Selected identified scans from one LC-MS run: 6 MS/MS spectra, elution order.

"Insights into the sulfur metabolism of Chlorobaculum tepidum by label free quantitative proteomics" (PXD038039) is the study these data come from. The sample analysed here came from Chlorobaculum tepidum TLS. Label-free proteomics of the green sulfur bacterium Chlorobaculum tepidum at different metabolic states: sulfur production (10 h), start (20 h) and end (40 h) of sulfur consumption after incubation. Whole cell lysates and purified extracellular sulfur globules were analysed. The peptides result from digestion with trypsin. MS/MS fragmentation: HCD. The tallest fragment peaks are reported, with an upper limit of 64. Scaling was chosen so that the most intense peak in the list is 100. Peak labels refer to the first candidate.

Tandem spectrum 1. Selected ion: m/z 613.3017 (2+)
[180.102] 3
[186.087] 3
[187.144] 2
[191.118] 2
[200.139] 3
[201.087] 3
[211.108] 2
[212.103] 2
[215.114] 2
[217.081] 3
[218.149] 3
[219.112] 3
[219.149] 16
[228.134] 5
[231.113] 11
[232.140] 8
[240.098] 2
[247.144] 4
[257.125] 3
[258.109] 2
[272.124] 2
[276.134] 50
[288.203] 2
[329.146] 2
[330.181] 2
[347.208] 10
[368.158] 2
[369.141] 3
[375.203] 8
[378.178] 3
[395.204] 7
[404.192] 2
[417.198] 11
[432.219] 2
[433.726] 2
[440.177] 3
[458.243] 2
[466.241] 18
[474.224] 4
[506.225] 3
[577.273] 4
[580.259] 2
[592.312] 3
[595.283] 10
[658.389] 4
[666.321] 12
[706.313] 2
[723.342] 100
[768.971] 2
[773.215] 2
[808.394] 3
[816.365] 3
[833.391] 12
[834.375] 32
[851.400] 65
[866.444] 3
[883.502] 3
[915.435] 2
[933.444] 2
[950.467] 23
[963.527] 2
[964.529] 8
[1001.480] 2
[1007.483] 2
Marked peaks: 232.140 = y2 +GR, 395.204 = y3 +Y, 466.241 = y4 +A, 595.283 = y5 +E, 666.321 = y6 +A, 723.342 = y7 +G, 851.400 = y8 +Q, 950.467 = y9 +V, 276.134 = b3 +GAF, 375.203 = b4 +V, 215.114 = y2-NH3, 378.178 = y3-NH3, 577.273 = y5-H2O, 706.313 = y7-NH3, 833.391 = y8-H2O, 834.375 = y8-NH3, 417.198 = y8-H2O++, 933.444 = y9-NH3, 347.208 = a4, 186.087 = internal QG, 191.118 = internal AF-CO, 200.139 = internal VQ-CO, 201.087 = internal AE, 219.112 = internal AF, 219.149 = internal FV-CO, 228.134 = internal VQ, 240.098 = internal GAE-H2O, 247.144 = internal FV, 257.125 = internal QGA, 258.109 = internal GAE, 272.124 = internal AEA, 329.146 = internal GAEA
Peptide: GAFVQGAEAYGR, 99%
Calculated monoisotopic mass: 1224.5887 Da | Source protein: Chlorosome protein E (csmE, Q46386) | Position in protein: 6-17 | Organism: Chlorobaculum tepidum

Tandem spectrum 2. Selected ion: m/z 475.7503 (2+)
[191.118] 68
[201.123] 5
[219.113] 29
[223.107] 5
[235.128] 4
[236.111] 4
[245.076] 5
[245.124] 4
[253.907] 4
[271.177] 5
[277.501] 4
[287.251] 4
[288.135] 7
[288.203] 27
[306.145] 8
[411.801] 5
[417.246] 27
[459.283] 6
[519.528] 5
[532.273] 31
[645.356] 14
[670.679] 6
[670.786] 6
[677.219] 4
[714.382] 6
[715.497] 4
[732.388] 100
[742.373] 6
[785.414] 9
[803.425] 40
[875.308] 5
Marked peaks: 288.203 = y2 +LR, 417.246 = y3 +E, 532.273 = y4 +D, 645.356 = y5 +I, 732.388 = y6 +S, 803.425 = y7 +A, 219.113 = b2 +FA, 306.145 = b3 +S, 271.177 = y2-NH3, 714.382 = y6-H2O, 785.414 = y7-H2O, 288.135 = b3-H2O, 191.118 = a2, 201.123 = internal SI, 245.076 = internal DE
Peptide: FASIDELR, 99%
Calculated monoisotopic mass: 949.4869 Da | Source protein: Riboflavin biosynthesis protein (ribF, Q8KFS8) | Position in protein: 299-306 | Organism: Chlorobaculum tepidum

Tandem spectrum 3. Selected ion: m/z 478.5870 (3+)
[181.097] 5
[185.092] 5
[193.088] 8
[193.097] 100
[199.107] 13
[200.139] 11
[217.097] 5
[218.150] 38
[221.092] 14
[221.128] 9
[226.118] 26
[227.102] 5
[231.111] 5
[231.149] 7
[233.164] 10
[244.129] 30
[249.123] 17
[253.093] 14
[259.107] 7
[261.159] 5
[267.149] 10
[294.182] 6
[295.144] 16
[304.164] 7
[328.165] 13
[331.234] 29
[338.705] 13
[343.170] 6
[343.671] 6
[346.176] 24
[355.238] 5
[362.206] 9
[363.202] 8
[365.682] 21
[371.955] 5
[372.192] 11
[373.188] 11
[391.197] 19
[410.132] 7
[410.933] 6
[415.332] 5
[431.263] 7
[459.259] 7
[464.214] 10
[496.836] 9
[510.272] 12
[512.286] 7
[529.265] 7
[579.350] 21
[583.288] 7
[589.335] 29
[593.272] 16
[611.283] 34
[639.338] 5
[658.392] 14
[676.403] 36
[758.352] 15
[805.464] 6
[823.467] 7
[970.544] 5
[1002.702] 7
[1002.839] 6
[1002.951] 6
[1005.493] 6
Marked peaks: 218.150 = y2 +AK, 331.234 = y3 +L, 579.350 = y5 +TF, 676.403 = y6 +P, 338.705 = y6++, 823.467 = y7 +F, 970.544 = y8 +F, 221.092 = b2 +GY, 464.214 = b4 +DK, 611.283 = b5 +F, 758.352 = b6 +F, 200.139 = y2-H2O, 658.392 = y6-H2O, 805.464 = y7-H2O, 593.272 = b5-H2O, 193.097 = a2, 583.288 = a5, 181.097 = internal PT-H2O, 199.107 = internal PT, 221.128 = internal TF-CO, 231.111 = internal TF-H2O, 233.164 = internal FL-CO, 244.129 = internal DK, 249.123 = internal TF, 261.159 = internal FL, 267.149 = internal FF-CO, 295.144 = internal FF, 328.165 = internal FPT-H2O, 346.176 = internal FPT, 362.206 = internal TFL, 391.197 = internal DKF, 459.259 = internal PTFL
Peptide: GYDKFFPTFLAK, 99%
Calculated monoisotopic mass: 1432.7391 Da | Source protein: Cytochrome bc complex cytochrome b subunit (petB, Q9F721) | Position in protein: 297-308 | Organism: Chlorobaculum tepidum

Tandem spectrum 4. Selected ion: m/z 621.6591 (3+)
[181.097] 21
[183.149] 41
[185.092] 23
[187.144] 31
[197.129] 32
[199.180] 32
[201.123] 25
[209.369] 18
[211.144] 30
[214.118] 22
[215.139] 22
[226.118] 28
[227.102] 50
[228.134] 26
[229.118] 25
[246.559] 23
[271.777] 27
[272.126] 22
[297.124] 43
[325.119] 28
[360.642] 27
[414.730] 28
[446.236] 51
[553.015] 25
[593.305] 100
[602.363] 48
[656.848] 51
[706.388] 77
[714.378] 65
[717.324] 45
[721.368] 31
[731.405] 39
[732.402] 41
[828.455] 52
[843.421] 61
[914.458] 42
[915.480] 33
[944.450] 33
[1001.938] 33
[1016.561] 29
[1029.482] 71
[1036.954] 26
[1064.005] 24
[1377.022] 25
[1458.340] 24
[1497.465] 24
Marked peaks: 446.236 = y4, 593.305 = y5 +F, 706.388 = y6 +L, 714.378 = b6, 843.421 = b7 +E, 914.458 = b8 +A, 1029.482 = b9 +D, 272.126 = internal GVD
Peptide: SRELLDEADKLFGVDR, 90%
Calculated monoisotopic mass: 1861.9534 Da | Source protein: DUF2721 domain-containing protein (CT0599, Q8KET3) | Position in protein: 49-64 | Organism: Chlorobaculum tepidum

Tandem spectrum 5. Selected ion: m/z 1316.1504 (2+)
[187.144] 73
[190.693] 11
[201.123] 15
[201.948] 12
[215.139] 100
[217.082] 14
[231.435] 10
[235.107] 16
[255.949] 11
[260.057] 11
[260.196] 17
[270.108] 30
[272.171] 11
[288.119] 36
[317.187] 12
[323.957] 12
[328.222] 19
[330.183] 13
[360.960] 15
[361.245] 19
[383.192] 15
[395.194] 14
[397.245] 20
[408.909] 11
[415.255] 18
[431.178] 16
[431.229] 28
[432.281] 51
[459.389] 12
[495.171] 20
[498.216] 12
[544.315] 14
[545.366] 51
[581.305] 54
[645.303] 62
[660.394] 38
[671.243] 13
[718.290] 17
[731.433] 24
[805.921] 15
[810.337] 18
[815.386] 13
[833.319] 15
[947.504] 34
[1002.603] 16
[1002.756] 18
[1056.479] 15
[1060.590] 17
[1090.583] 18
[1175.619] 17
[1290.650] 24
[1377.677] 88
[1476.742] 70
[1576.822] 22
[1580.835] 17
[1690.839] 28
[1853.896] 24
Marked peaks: 260.196 = y2 +IK, 361.245 = y3 +T, 432.281 = y4 +A, 545.366 = y5 +L, 660.394 = y6 +D, 731.433 = y7 +A, 947.504 = y9 +SE, 1060.590 = y10 +L, 1175.619 = y11 +D, 1290.650 = y12 +D, 1377.677 = y13 +S, 1476.742 = y14 +V, 1690.839 = y16 +DV, 1853.896 = y17 +Y, 215.139 = b2 +TL, 328.222 = b3 +L, 415.255 = b4 +S, 1056.479 = b9, 397.245 = b4-H2O, 544.315 = b5-H2O, 187.144 = a2, 201.123 = internal LS, 217.082 = internal SE, 235.107 = internal SF, 270.108 = internal SEA-H2O, 288.119 = internal SEA, 431.178 = internal SDDL, 495.171 = internal SEYD
Peptide: TLLSFSEYDVVSDDLSEADLATIK, 99%
Calculated monoisotopic mass: 2630.2851 Da | Source protein: Uncharacterized protein (CT0027, Q8KGE1) | Position in protein: 26-49 | Organism: Chlorobaculum tepidum

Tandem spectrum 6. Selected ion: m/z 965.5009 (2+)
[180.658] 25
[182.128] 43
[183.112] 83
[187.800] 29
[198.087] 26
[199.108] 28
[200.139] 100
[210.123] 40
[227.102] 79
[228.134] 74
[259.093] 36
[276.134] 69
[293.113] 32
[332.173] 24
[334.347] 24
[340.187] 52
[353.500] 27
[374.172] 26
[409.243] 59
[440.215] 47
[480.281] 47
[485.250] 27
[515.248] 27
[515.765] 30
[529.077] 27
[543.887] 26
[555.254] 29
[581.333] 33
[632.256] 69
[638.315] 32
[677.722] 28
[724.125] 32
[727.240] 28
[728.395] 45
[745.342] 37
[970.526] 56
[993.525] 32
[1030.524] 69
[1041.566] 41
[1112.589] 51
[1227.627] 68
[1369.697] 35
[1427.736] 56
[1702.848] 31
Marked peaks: 409.243 = y3 +YVK, 480.281 = y4 +A, 581.333 = y5 +T, 728.395 = y6 +F, 970.526 = y8 +LE, 1041.566 = y9 +A, 1112.589 = y10 +A, 1227.627 = y11 +D, 1427.736 = y13 +SL, 1702.848 = y15 +FQ, 228.134 = b2 +QV, 210.123 = b2-H2O, 485.250 = b4-H2O, 200.139 = a2
Peptide: QVFQSLDAALEFTAYVK, 99%
Calculated monoisotopic mass: 1928.9884 Da | Source protein: Probable nicotinate-nucleotide pyrophosphorylase [carboxylating] (nadC, Q8KB55) | Position in protein: 70-86 | Organism: Chlorobaculum tepidum